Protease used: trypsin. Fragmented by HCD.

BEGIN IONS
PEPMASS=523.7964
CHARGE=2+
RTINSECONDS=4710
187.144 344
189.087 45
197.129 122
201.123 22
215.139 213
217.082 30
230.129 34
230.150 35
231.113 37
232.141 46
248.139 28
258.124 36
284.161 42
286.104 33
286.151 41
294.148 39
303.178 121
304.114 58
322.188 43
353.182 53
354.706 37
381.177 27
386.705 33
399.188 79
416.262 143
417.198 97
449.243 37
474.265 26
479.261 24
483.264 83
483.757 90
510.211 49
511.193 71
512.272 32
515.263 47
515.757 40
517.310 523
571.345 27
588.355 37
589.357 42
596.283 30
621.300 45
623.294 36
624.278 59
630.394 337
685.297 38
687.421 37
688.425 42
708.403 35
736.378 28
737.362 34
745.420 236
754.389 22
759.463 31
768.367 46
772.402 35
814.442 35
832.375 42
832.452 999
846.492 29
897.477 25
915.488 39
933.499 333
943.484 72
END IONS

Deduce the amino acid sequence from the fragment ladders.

The precursor at m/z 523.7964, charge 2+, has a neutral mass of 1045.578 Da.

Reading the y ions from the C-terminus, with water plus a proton (19.018) as the start:
y2 232.141: +213.123 = maybe G + R, or N + V; order not shown
y3 303.178: +71.037 = A
y4 416.262: +113.084 = L/I
y5 517.310: +101.048 = T
y6 630.394: +113.084 = L/I
y7 745.420: +115.026 = D
y8 832.452: +87.032 = S
y9 933.499: +101.047 = T
Intact peptide (MH+) less the final y ion: 113.09 = L/I

Take a proton (1.007) as the start and read the b series from the N-terminus:
b2 215.139: +214.132 = maybe L/I + T; order not shown
b4 417.198: +202.059 = maybe A + M, or C + V, or D + S; order not shown

From these steps alone: LTSDLTLA<213.123>. Mass does not tell L from I, so L stands for either.

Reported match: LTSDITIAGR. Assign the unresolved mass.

Gap 213.123 -> GR (213.123)
Whole peptide: calculated 1045.577 Da, measured 1045.578.

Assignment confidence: 0.99
Identified fragments:
m/z 232.14: y2 +GR
m/z 303.18: y3 +A
m/z 416.26: y4 +I
m/z 517.31: y5 +T
m/z 630.39: y6 +I
m/z 745.42: y7 +D
m/z 832.45: y8 +S
m/z 933.50: y9 +T
m/z 215.14: b2 +LT
m/z 417.20: b4 +SD
m/z 286.15: y3-NH3
m/z 814.44: y8-H2O
m/z 915.49: y9-H2O
m/z 197.13: b2-H2O
m/z 284.16: b3-H2O
m/z 399.19: b4-H2O
m/z 512.27: b5-H2O
m/z 187.14: a2
m/z 189.09: int TS
m/z 286.10: int TSD-H2O
m/z 304.11: int TSD